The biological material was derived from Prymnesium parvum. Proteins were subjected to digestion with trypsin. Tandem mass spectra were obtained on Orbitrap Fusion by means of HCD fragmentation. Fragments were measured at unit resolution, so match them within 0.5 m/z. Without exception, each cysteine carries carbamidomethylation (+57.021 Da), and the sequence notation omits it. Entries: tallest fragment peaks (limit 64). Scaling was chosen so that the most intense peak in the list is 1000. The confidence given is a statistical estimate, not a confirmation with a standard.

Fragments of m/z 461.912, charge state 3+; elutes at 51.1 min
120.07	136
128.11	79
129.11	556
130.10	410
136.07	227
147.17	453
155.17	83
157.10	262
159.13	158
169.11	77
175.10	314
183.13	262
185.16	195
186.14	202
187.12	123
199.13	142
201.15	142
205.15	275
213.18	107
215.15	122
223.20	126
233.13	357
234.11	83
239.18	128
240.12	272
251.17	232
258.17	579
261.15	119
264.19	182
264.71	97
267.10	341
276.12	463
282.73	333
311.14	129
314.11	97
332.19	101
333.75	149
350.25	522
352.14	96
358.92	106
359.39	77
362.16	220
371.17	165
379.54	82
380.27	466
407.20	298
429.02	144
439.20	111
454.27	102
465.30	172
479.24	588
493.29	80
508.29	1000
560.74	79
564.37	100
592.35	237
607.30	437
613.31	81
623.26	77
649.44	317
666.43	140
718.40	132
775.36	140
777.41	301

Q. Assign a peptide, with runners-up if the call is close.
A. VLHEIGQVTMEK
How sure: 99%

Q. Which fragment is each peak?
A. 129.11 [y1-H2O] | 147.17 [y1] | 185.16 [a2] | 213.18 [b2] | 240.12 [b4²⁺] | 276.12 [y2] | 332.19 [b3-H2O] | 350.25 [b3] | 359.39 [y6-H2O²⁺] | 380.27 [b7-H2O²⁺] | 407.20 [y3] | 479.24 [b4] | 508.29 [y4] | 564.37 [a5] | 592.35 [b5] | 607.30 [y5] | 649.44 [b6] | 718.40 [y6-NH3] | 777.41 [b7]

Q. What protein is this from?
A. Protochlorophyllide reductase (AB1Y20_007409, A0AB34IXR2), residues 301 to 312.

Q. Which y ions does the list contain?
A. y1, y2, y3, y4 and y5.